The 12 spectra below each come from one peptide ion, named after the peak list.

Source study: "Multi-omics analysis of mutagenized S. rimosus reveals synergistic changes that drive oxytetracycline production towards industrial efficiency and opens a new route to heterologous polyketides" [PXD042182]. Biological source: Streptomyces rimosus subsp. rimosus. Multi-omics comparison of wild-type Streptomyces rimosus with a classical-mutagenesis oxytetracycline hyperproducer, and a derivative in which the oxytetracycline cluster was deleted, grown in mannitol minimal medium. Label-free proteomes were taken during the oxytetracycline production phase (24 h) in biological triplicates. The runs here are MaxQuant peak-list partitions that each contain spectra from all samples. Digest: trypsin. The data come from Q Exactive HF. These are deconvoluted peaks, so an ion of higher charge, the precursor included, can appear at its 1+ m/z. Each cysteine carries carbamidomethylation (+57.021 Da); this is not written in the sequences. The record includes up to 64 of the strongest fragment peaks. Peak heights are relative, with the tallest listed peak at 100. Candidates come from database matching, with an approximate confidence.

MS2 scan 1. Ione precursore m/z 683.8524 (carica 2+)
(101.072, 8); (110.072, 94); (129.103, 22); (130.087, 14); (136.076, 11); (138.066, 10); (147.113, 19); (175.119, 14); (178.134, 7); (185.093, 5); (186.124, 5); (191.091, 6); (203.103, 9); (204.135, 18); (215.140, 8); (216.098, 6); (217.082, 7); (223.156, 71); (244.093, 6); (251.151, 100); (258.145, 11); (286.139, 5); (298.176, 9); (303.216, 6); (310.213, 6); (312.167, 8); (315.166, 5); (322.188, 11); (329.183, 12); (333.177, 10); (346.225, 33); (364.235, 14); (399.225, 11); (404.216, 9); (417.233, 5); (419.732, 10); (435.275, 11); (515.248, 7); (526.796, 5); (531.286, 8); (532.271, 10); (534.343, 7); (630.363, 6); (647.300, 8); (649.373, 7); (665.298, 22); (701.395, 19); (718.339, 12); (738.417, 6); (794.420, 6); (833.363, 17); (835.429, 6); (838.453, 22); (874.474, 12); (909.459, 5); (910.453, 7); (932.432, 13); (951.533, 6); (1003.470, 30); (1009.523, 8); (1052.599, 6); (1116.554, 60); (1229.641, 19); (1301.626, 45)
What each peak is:
101.072: imm. Q
110.072: imm. H
129.103: y1-18
130.087: y1-17
147.113: y1
186.124: y2-18
204.135: y2
216.098: internal DQ-28
223.156: a2
244.093: internal DQ
251.151: b2
286.139: internal AVD
315.166: y3-18
333.177: y3
346.225: b3-18
364.235: b3
399.225: internal LAVD
404.216: y4
435.275: b4
515.248: y5-17
532.271: y5
534.343: b5
647.300: y6
649.373: b6
718.339: y7
833.363: y8
835.429: b8
932.432: y9
1003.470: y10
1116.554: y11
1229.641: y12
Potential peptides:
* HLLAVDADQAEGK, probability 0.99

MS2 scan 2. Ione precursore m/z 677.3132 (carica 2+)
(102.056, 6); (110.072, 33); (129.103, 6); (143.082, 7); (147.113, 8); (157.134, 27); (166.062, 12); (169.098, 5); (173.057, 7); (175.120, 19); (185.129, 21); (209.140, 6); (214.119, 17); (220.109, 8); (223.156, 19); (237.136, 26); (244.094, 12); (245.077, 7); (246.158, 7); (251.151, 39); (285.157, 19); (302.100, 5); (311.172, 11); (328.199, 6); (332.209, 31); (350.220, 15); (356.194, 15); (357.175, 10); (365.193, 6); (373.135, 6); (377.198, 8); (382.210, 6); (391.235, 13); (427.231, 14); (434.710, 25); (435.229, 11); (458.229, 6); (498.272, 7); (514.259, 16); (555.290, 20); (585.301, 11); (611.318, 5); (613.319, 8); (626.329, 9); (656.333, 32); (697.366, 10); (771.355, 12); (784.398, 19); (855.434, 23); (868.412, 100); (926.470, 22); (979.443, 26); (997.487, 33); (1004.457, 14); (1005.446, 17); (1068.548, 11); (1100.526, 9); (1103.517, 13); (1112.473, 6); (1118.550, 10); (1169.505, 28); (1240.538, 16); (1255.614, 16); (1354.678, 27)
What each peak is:
102.056: imm. E
110.072: imm. H
157.134: a2
175.120: y1
185.129: b2
244.094: internal AGD
246.158: y2
302.100: internal GDE
357.175: b4
373.135: internal AGDE
377.198: y3
434.710: y8^2
514.259: y4
585.301: y5
656.333: y6
771.355: y7
868.412: y8
979.443: y9-18
1112.473: y10
1169.505: y11
1240.538: y12
Potential peptides:
* LAGDEPDAAHMAR, probability 0.99

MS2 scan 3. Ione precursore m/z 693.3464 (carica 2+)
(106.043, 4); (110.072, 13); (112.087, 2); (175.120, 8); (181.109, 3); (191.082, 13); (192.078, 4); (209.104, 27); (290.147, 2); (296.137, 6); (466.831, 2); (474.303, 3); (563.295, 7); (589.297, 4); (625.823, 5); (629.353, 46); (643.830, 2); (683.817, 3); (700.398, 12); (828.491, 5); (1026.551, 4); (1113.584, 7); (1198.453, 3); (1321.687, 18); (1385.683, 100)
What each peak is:
110.072: imm. H
112.087: imm. R-17
175.120: y1
181.109: a2
209.104: b2
296.137: b3
474.303: y4
589.297: y10^2
700.398: y6
828.491: y7
1026.551: y9-64
1113.584: y10-64
1385.683: prec
Potential peptides:
* AHSM(+15.99)DKPELVSR, probability 0.99

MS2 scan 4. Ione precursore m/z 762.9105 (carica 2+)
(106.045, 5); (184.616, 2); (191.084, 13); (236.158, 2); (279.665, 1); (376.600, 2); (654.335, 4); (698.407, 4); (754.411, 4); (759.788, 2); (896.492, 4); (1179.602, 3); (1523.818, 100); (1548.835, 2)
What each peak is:
654.335: b14^2
754.411: b7
896.492: b9
1179.602: b12
Potential peptides:
* KRVESGPAAPADGAAK, probability 0.90

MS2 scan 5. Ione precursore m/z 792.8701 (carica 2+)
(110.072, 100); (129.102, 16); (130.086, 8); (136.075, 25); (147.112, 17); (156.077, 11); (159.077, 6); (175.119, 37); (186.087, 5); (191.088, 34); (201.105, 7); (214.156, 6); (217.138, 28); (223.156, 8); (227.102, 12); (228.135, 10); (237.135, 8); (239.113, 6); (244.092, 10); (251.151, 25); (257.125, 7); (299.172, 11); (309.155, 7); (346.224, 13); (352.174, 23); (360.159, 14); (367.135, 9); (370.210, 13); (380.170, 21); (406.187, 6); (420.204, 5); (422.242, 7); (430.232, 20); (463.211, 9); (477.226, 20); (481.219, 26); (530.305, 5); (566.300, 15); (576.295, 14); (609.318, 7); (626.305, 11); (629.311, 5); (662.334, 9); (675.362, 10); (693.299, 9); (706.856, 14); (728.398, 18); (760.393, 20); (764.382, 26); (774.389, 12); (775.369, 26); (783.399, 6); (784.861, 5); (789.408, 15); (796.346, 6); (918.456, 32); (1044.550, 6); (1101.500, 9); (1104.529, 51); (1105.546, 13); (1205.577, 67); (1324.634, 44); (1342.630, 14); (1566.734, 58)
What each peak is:
110.072: imm. H
175.119: y1
186.087: internal GQ
239.113: internal HT
244.092: internal EN
352.174: a4
380.170: b4
406.187: y3
463.211: b5-18
477.226: y4
481.219: b5
576.295: y5
675.362: y6
789.408: y7
796.346: b7
918.456: y8
1104.529: y9
1205.577: y10
1324.634: y11-18
1342.630: y11
Potential peptides:
* GGQHTWENVVAACR, probability 0.99

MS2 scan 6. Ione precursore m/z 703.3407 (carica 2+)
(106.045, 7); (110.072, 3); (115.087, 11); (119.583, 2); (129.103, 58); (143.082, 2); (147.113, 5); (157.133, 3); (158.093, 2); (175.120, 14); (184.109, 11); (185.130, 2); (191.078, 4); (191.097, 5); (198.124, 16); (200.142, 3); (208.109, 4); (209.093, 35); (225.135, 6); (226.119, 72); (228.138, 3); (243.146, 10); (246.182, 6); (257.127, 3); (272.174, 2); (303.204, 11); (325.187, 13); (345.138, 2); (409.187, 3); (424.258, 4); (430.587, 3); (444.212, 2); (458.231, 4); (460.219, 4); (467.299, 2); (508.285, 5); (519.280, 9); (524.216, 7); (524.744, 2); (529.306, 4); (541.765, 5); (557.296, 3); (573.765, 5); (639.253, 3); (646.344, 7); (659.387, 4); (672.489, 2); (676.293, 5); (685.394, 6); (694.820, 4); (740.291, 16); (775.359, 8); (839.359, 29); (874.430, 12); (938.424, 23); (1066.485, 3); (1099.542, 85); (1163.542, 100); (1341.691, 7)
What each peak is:
158.093: y1-17
175.120: y1
225.135: b2-18
226.119: b2-17
243.146: b2
325.187: b6-17^2
409.187: y3
424.258: internal PQVV
460.219: y4-64
524.216: y4
524.744: y9-18^2
573.765: y10-17^2
676.293: y6-64
740.291: y6
775.359: y7-64
839.359: y7
874.430: y8-64
938.424: y8
1066.485: y9
1099.542: y10-64
1163.542: y10
Potential peptides:
* NKPQVVTDDM(+15.99)SR, probability 0.98

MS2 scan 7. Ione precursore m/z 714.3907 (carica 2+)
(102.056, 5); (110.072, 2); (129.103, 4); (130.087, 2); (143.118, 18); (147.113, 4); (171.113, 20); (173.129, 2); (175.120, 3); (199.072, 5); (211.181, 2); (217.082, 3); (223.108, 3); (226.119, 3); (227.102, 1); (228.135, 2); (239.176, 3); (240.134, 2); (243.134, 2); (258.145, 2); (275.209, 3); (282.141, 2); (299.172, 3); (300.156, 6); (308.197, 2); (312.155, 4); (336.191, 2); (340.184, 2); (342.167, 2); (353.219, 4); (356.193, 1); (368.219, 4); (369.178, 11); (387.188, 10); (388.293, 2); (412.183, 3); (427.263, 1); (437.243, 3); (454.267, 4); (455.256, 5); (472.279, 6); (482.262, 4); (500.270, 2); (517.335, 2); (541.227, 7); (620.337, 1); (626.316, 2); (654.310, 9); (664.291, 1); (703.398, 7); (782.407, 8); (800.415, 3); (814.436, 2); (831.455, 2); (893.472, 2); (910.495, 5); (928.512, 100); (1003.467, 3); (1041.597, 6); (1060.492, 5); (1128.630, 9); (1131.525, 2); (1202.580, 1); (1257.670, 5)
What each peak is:
102.056: imm. E
129.103: y1-18
130.087: y1-17
143.118: a2
147.113: y1
171.113: b2
199.072: internal ES-18
217.082: internal ES
226.119: internal PQ
243.134: internal LE
275.209: y2
300.156: b3
369.178: b4-18
387.188: b4
388.293: y3
412.183: internal PQGE
472.279: a5
482.262: b5-18
500.270: b5
517.335: y4
541.227: internal PQGEE
620.337: y11-18^2
654.310: internal PQGEEI
703.398: y6
782.407: b8
814.436: y7-17
831.455: y7
910.495: y8-18
928.512: y8
1041.597: y9
1128.630: y10
1257.670: y11
Potential peptides:
* GLESLPQGEEIKK, probability 0.99

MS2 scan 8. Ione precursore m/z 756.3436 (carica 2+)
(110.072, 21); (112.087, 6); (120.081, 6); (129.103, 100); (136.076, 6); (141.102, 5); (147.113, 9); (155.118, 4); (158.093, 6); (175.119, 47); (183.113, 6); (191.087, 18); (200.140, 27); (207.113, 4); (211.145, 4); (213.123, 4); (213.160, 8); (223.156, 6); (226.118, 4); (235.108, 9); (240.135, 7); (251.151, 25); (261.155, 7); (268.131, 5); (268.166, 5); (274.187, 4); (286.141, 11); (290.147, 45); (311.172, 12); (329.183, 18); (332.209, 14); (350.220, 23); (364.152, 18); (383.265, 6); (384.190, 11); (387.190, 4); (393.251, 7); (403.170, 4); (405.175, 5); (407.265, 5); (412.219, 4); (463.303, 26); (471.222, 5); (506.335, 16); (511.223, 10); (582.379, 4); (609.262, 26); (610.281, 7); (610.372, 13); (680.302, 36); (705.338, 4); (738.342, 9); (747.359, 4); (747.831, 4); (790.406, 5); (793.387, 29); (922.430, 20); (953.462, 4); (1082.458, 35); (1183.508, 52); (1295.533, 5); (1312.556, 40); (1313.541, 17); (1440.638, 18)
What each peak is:
112.087: imm. R-17
120.081: imm. F
158.093: y1-17
175.119: y1
183.113: b2-17
200.140: b2
290.147: y2
311.172: b3-18
329.183: b3
405.175: y3
412.219: b4-18
609.262: y5
680.302: y6
747.831: prec-17^2
793.387: y7
922.430: y8
1082.458: y9
1183.508: y10
1295.533: y11-17
1312.556: y11
1440.638: y12
Potential peptides:
* AKETCELAGFDDR, probability 0.99

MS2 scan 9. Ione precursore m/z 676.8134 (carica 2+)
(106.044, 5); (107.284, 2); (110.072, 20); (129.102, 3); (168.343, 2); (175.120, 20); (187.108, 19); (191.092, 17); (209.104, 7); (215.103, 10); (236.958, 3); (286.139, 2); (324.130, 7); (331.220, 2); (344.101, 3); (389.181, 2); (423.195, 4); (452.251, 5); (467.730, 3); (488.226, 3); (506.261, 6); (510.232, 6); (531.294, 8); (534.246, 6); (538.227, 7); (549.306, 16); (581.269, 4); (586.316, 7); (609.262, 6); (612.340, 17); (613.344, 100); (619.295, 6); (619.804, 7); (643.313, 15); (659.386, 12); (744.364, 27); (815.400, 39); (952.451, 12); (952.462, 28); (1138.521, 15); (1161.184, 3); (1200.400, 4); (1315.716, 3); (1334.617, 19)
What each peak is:
110.072: imm. H
175.120: y1
187.108: a2
209.104: internal HA
215.103: b2
286.139: b3
324.130: internal ADH
423.195: internal VADH
467.730: y8-18^2
506.261: y4
510.232: a5
534.246: y9^2
538.227: b5
581.269: a6
609.262: b6
619.295: y11^2
643.313: y5
744.364: y6
815.400: y7
952.462: y8
1138.521: y10
Potential peptides:
* DVADHATHTTER, probability 0.99

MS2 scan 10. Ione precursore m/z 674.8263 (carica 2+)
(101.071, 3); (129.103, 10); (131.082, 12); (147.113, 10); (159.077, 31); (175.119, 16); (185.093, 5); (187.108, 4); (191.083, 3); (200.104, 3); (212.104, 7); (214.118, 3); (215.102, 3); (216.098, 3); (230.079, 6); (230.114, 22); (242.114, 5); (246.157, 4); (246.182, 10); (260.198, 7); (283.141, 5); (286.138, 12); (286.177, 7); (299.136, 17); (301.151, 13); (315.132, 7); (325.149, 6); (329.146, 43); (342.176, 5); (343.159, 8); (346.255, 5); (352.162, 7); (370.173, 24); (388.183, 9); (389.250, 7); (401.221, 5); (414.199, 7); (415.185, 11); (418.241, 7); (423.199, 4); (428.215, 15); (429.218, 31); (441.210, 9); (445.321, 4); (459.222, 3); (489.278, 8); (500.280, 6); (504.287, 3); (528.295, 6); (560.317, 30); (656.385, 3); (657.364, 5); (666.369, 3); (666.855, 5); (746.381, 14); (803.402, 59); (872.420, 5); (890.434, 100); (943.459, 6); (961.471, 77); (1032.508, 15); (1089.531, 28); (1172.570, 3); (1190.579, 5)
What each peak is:
131.082: a2
159.077: b2
175.119: y1
200.104: internal GAA
212.104: internal ATG-18
216.098: internal ASG
230.114: internal ATG
242.114: b3-18
246.157: y2
299.136: b4-18
301.151: internal ATGA
315.132: internal GADA
329.146: internal ADAA
370.173: b5-18
388.183: b5
418.241: y4
441.210: b6-18
459.222: b6
489.278: y5
560.317: y6
746.381: y8
803.402: y9
872.420: y10-18
890.434: y10
943.459: y11-18
961.471: y11
1032.508: y12
1089.531: y13
1172.570: y14-18
1190.579: y14
Potential peptides:
* SATGAASGADAATAAR, probability 0.99

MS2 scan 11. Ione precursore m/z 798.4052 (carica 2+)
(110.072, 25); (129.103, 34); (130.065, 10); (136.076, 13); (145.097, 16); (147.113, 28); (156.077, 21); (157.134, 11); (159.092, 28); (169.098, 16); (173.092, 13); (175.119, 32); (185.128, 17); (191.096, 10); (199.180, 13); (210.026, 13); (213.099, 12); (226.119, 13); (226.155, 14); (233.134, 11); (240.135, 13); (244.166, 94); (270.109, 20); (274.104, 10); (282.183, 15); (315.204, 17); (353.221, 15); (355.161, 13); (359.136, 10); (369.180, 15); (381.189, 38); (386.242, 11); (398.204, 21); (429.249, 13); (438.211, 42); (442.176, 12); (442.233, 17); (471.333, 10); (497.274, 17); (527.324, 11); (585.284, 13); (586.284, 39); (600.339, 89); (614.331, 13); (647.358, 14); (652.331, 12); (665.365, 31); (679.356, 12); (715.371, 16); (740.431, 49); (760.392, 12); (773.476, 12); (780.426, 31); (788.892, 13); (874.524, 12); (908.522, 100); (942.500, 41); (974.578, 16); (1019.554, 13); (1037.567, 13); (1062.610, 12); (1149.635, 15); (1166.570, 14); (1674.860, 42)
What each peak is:
129.103: y1-18
147.113: y1
159.092: imm. W
226.119: internal APG
226.155: y2-18
244.166: y2
270.109: internal PGD
274.104: internal DGT
359.136: b3
398.204: internal PGDK
442.176: b4-18
471.333: y4
497.274: internal PGDKV
740.431: y7
908.522: y9
1019.554: y10-18
1037.567: y10
Potential peptides:
* WDGTVEPAPGDKVPK, probability 0.99

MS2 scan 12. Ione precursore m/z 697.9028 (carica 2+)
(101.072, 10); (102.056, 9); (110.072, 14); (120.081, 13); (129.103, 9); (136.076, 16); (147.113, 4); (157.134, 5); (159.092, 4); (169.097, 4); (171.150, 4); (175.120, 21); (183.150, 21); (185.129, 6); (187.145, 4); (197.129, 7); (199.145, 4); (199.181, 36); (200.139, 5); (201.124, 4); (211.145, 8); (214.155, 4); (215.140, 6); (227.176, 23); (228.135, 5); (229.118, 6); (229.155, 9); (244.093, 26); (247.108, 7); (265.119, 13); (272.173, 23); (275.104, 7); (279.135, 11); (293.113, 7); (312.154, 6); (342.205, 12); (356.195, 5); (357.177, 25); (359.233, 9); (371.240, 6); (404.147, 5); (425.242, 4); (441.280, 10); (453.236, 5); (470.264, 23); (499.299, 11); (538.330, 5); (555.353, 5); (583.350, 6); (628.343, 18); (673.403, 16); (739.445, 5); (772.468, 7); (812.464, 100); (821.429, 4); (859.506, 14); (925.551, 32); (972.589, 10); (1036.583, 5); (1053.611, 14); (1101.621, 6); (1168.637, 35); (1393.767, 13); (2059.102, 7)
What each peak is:
101.072: imm. Q
102.056: imm. E
157.134: internal IA-28
175.120: y1
185.129: internal IA
197.129: internal VP
199.181: a2
200.139: internal QV-28
201.124: internal LD-28
227.176: b2
228.135: internal QV
229.118: internal LD
244.093: internal DQ
272.173: y2
342.205: b3
357.177: internal LDQ
371.240: y3
453.236: b4-17
470.264: b4
499.299: y4
555.353: a5
583.350: b5
628.343: y5
812.464: y7
925.551: y8
1036.583: y9-17
1053.611: y9
1168.637: y10
Potential peptides:
* LLDQIIAEQVPR, probability 0.99